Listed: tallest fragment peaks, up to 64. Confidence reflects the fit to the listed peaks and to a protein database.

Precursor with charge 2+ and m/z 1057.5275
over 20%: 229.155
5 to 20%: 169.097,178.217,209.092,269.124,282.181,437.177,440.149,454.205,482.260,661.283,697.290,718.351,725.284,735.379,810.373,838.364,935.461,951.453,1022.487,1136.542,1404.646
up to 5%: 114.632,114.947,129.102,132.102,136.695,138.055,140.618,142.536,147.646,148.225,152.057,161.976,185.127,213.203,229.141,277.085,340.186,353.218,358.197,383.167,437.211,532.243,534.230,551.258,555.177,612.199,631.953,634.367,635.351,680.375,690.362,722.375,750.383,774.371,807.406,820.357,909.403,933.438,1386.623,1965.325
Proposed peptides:
1) M(ox)EYDGILIAGGPGNPALAEPL (confidence 99%)
PTMs: oxidation on M1 | Cleavages seen: 12 of 20 | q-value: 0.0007 | Protein match: Carbamoyl-phosphate synthase [ammonia], mitochondrial (CPS1, P31327) | Residues: 254-274 | Precursor neutral mass: 2113.040 Da | Stretches of unproven order: M1-E2, G10-N14, P15-A18
Ion assignments: 132.102 -> y1 | 229.155 -> y2 | 358.197 -> y3 | 277.085 -> b2 | 440.149 -> b3 | 555.177 -> b4 | 612.199 -> b5 | 725.284 -> b6 | 838.364 -> b7 | 951.453 -> b8 | 1022.487 -> b9 | 1404.646 -> b14 | 340.186 -> y3-H2O | 661.283 -> b6-CH4SO | 774.371 -> b7-CH4SO | 820.357 -> b7-H2O | 933.438 -> b8-H2O | 697.290 -> a6 | 810.373 -> a7 | 169.097 -> internal PA | 185.127 -> internal IA | 269.124 -> internal PGN | 282.181 -> internal PAL | 353.218 -> internal PALA | 437.211 -> internal PGNPA | 482.260 -> internal PALAE

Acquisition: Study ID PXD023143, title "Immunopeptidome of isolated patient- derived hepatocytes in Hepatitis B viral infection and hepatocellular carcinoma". This sample is of Homo sapiens origin. The sample: extract: HLA-I bound peptides (immunoprecipitation). Protease treatment was omitted before the peptides were measured. Acquisition details: instrument Orbitrap Fusion Lumos, fragmentation HCD.